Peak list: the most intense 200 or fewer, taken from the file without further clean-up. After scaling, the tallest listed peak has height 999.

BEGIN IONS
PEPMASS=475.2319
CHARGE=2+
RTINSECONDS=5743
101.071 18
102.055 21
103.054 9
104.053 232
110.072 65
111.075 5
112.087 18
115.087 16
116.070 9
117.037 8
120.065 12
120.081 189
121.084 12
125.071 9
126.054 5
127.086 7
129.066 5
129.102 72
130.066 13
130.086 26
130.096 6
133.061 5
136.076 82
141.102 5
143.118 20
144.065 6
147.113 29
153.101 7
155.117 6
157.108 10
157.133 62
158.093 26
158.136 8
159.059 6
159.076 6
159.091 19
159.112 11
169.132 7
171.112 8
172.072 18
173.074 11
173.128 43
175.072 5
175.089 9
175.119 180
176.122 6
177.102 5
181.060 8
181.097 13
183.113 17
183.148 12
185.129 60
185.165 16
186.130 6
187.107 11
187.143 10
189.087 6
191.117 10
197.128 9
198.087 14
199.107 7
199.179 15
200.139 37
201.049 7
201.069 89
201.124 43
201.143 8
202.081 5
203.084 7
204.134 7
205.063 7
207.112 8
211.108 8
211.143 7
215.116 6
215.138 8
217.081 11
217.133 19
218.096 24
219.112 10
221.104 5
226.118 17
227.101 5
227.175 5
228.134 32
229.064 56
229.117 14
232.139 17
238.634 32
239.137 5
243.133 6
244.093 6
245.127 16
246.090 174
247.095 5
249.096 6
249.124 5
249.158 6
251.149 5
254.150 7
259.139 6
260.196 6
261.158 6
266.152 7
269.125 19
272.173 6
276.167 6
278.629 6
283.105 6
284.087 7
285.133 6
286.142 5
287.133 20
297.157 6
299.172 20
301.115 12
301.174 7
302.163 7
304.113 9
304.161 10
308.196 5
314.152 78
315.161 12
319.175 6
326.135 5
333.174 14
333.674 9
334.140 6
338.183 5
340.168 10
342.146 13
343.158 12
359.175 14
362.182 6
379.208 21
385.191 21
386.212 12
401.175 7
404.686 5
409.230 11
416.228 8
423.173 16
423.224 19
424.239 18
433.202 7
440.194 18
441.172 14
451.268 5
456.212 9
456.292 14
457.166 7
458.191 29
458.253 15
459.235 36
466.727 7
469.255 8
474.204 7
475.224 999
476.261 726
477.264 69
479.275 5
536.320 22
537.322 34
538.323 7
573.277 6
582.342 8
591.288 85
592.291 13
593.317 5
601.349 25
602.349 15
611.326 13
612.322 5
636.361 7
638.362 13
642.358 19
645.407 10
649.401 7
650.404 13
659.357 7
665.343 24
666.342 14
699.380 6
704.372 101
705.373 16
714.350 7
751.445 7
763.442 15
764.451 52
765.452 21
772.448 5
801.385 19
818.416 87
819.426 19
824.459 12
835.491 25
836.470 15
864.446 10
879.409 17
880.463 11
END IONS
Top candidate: MNLDPFGR (secure, 99%)
Modifications: none
Chemical formula: C41H64N12O12S
Calculated monoisotopic mass: 948.4487 Da
Mass error: +0.5 ppm
Intensity explained: 29%
Source protein: ATP-binding cassette sub-family C member 3 (Abcc3, B2RX12)
Species: Mus musculus
Precursor neutral mass: 948.449 Da
Peak assignments:
mz,ion
175.119,y1
232.139,y2
379.208,y3
238.634,y4++
591.288,y5
704.372,y6
818.416,y7
246.090,b2
359.175,b3
157.108,y1-H2O
158.093,y1-NH3
215.116,y2-NH3
362.182,y3-NH3
458.253,y4-H2O
459.235,y4-NH3
573.277,y5-H2O
801.385,y7-NH3
229.064,b2-NH3
342.146,b3-NH3
218.096,a2
200.139,internal-NL-CO
201.124,internal-LD-CO
217.133,internal-PF-CO
228.134,internal-NL
229.117,internal-LD
245.127,internal-PF
343.158,internal-NLD
104.053,imm(M)
112.087,imm(R-NH3)
120.081,imm(F)
121.084,imm(F) iso1
176.122,y1 iso1
239.137,y4++ iso1
247.095,b2 iso1
592.291,y5 iso1
705.373,y6 iso1
819.426,y7 iso1

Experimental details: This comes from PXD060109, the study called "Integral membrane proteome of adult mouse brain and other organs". The sample was obtained from Mus musculus. Conditions of this sample: genotype: wild type; material: lung; extract: integral membrane fraction (carbonate-extracted); time: adult. Digested with trypsin.